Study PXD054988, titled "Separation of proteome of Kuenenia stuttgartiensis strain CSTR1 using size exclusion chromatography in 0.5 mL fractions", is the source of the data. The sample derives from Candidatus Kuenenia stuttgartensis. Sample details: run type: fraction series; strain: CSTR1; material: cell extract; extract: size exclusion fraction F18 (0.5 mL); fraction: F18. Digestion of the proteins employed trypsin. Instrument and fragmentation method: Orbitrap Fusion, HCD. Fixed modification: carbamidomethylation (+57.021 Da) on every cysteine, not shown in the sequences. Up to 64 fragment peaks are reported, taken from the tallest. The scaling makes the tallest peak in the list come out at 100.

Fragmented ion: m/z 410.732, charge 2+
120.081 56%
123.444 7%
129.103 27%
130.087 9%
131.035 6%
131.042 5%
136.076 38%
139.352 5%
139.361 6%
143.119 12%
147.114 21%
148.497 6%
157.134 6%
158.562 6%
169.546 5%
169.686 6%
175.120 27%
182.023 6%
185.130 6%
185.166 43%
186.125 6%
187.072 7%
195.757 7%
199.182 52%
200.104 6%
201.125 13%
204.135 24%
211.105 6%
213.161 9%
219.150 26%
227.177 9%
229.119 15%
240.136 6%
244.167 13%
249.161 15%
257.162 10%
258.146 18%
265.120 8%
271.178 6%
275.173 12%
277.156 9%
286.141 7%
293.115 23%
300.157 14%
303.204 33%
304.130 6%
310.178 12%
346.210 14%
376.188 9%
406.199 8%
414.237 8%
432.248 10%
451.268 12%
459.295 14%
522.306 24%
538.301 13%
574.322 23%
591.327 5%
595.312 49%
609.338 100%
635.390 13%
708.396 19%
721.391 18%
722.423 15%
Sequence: VFDLAQK (near certain, 99%)
Chemical formula: C38H61N9O11
Explained intensity: 26%
Cleavages seen: 6 of 6
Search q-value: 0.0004
Observed mass: 819.449 Da
Peak annotations: 120.081 F immonium; 129.103 y1-H2O; 130.087 y1-NH3; 147.114 y1; 219.150 a2; 257.162 y2-H2O; 258.146 y2-NH3; 275.173 y2; 300.157 int(DLA); 346.210 y3; 376.188 int(FDL); 459.295 y4; 574.322 y5; 721.391 y6